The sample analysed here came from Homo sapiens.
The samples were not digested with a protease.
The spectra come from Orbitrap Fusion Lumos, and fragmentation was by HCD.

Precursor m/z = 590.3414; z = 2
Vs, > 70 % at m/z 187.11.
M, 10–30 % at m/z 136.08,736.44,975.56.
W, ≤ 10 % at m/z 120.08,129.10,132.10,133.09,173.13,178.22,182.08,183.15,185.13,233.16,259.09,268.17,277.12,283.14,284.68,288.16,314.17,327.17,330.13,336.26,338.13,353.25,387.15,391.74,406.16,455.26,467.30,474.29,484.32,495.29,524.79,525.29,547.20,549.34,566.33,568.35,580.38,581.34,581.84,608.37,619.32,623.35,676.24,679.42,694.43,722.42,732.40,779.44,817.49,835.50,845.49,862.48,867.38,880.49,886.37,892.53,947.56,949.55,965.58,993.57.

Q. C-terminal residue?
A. Alanine, written A.

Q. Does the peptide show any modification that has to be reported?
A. None.

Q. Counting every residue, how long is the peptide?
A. Length: 14 residues.

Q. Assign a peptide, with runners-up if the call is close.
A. IPGIGGIAGVGTPA - 0.99

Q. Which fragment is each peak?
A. 187.11 y2 | 975.56 b12-H2O | 736.44 b9 | 495.29 b6 | 993.57 b12 | 835.50 b10 | 892.53 b11 | 327.17 y4-H2O | 467.30 a6 | 268.17 b3 | 608.37 b7 | 679.42 b8 | 965.58 a12 | 580.38 a7 | 581.84 precursor-H2O 2+ 13C | 581.34 precursor-H2O 2+ | 817.49 b10-H2O | 288.16 y3 | 183.15 a2 | 185.13 int IA

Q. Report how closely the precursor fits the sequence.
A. +2.0 ppm, based on a calculated m/z of 590.3402.